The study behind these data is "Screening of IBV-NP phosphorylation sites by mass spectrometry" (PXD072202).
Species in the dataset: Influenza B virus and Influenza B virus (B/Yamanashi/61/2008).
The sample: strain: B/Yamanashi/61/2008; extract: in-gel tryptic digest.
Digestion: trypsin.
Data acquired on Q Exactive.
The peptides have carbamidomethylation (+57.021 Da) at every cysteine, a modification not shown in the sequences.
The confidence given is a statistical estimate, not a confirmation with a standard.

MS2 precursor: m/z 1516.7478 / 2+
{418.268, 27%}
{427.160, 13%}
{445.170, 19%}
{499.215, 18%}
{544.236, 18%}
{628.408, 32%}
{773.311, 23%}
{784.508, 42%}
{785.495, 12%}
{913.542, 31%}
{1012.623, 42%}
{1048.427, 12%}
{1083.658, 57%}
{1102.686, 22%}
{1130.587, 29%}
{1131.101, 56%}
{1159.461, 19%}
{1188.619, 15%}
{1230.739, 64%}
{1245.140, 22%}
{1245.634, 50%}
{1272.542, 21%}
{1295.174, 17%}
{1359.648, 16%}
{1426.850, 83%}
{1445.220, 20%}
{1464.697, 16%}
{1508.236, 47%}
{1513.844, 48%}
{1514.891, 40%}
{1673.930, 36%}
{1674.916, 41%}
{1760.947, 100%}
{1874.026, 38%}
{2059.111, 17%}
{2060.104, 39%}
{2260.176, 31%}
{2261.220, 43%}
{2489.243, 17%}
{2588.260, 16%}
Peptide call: SGGNEVGGDGGSGQISCSPVFAVERPIALSK
Probability correct: 90%
Modifications: only the fixed ones | Calculated monoisotopic mass: 3031.4669 Da | Mass error: +4.7 ppm | Intensity explained: 71% | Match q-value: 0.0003 | Protein: Nucleoprotein (NP, A0A482JQU0) | Measured neutral mass: 3031.481 Da | Residues the ladder does not order: S1-E5, G7-D9, G10-S12, G13-Q14, C17-S18, P19-V20, P26-I27, A28-K31
Annotation: 418.268 y4 | 427.160 b5-H2O | 445.170 b5 | 544.236 b6 | 628.408 y6 | 773.311 b9 | 784.508 y7 | 913.542 y8 | 1012.623 y9 | 1083.658 y10 | 1130.587 y22^2+ | 1159.461 b14 | 1230.739 y11 | 1245.140 y25^2+ | 1245.634 y25^2+ iso1 | 1272.542 b15 | 1426.850 y13 | 1464.697 y30-NH3^2+ | 1508.236 p-NH3^2+ | 1673.930 y15 | 1760.947 y16 | 1874.026 y17 | 2059.111 y19 | 2060.104 y19 iso1 | 2260.176 y22 | 2489.243 y25